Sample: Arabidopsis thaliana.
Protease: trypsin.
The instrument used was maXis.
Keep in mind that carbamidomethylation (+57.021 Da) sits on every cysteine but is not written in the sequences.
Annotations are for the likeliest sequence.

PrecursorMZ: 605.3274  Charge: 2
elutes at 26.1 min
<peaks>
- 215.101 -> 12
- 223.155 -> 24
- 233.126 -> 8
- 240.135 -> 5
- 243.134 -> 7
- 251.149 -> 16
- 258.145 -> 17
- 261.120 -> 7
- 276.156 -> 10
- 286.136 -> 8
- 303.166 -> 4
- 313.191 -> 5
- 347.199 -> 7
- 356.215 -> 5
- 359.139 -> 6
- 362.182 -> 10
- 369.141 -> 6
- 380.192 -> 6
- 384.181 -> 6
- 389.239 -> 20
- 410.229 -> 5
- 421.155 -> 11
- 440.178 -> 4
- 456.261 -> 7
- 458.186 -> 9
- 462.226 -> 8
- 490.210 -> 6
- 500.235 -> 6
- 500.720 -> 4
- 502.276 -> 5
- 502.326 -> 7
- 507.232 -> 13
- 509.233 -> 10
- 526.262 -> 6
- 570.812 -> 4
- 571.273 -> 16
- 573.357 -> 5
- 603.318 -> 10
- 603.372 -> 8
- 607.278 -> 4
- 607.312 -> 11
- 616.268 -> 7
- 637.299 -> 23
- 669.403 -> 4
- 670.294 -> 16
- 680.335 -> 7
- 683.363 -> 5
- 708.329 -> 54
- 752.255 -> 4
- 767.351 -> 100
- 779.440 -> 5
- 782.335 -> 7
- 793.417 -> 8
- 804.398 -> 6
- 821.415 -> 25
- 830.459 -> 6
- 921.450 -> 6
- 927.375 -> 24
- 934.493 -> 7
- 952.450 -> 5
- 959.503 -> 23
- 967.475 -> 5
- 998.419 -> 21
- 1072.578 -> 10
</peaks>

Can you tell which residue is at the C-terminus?
Lysine (K)

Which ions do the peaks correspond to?
223.155 is a2; 251.149 is b2; 258.145 is y2-H2O; 276.156 is y2; 356.215 is LLE internal; 362.182 is b3-H2O; 380.192 is b3; 389.239 is y3; 458.186 is EEQA internal; 500.235 is LEEQ internal; 502.326 is y4; 509.233 is b4; 573.357 is y5; 637.299 is b5; 680.335 is a6; 708.329 is b6; 793.417 is a7; 804.398 is b7-NH3; 821.415 is b7; 830.459 is y7; 934.493 is b8; 959.503 is y8; 1072.578 is y9

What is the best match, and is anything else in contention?
HLEEQALLEK 99%

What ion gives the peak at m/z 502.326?
The peak at m/z 502.326 is y4: the last 4 residues (LLEK), charge 1+.

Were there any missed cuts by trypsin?
Missed cleavages: none.

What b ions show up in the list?
b2, b3, b4, b5, b6, b7 and b8.

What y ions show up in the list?
y2, y3, y4, y5, y7, y8 and y9.